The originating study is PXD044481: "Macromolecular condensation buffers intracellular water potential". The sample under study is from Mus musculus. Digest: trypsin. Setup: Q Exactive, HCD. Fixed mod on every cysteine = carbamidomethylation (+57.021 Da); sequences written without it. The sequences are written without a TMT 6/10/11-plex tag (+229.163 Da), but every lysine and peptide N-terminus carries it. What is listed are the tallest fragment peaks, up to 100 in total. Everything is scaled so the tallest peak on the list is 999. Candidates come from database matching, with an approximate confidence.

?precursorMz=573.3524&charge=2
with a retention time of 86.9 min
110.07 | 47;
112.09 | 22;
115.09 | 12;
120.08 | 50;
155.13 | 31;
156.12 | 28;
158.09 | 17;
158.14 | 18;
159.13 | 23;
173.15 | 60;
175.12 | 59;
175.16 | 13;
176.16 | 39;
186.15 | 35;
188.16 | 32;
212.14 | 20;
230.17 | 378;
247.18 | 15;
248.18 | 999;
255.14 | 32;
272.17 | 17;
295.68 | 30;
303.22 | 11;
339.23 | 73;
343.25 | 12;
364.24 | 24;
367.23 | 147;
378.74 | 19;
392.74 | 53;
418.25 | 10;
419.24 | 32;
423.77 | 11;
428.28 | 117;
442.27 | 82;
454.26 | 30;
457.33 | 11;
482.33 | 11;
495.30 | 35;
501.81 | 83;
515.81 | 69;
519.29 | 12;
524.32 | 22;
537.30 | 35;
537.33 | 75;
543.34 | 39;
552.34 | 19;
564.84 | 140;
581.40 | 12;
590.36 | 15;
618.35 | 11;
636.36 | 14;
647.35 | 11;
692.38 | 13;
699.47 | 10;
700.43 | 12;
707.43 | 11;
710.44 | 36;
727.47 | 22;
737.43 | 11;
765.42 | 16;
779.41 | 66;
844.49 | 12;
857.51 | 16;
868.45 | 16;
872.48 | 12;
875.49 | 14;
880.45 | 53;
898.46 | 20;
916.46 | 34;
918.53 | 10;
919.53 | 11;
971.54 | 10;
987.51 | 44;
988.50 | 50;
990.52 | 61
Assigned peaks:
175.12	y1
272.17	y2
419.24	y3
647.35	y5
343.25	b1
727.47	b4
364.24	b4++
158.09	y1-NH3
255.14	y2-NH3
482.33	b2-NH3
581.40	b3-NH3
710.44	b4-NH3
857.51	b5-NH3
699.47	a4
564.84	prec-NH3++
112.09	Imm-R-NH3
120.08	Imm-F
230.17	intact tag
Candidate: LRVEFPR - high
Modifications: only the fixed ones | Chemical formula: C50[13C]4H89N14[15N]O12 | Theoretical neutral mass: 1144.6920 Da | Precursor mass error: -1.5 ppm | Cleavages seen: 5 of 6 | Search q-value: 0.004 | Precursor neutral mass: 1144.690 Da | Stretches of unproven order: V3-E4